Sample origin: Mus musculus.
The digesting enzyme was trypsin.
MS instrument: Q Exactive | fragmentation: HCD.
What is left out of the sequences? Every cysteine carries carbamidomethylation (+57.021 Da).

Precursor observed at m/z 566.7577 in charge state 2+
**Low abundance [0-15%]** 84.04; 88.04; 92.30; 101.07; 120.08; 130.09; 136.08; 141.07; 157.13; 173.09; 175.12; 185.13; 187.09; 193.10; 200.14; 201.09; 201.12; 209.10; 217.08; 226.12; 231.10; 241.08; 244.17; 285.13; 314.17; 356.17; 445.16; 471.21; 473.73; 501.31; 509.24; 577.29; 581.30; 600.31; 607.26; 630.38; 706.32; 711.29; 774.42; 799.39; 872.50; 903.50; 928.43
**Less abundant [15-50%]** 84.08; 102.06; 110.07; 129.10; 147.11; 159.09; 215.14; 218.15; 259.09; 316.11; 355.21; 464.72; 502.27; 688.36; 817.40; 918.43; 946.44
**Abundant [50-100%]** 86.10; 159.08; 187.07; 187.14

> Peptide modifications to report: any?
No, none to report.

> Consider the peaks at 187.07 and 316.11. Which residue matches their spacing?
Difference 129.04, in line with glutamate (E) (residue mass 129.04).

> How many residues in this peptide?
Length: 9 residues.

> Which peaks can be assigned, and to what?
[(147.11, "y1 +K"), (688.36, "y5"), (817.40, "y6 +E"), (946.44, "y7 +E"), (473.73, "y7++"), (187.07, "b2 +EG"), (316.11, "b3 +E"), (445.16, "b4 +E"), (129.10, "y1-H2O"), (130.09, "y1-NH3"), (799.39, "y6-H2O"), (928.43, "y7-H2O"), (464.72, "y7-H2O++"), (102.06, "a1"), (159.08, "a2"), (84.04, "imm(E-H2O)"), (84.08, "imm(K-NH3)"), (101.07, "imm(Q)")]

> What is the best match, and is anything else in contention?
1) EGEEQCPRK: 90%

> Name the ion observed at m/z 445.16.
The ion b4 gives the peak at m/z 445.16; it corresponds to the first 4 residues (EGEE), charge 1+.

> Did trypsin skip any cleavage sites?
1 left uncut: after R8.

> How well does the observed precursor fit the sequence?
m/z (calc) = 566.7562; error = +2.6 ppm.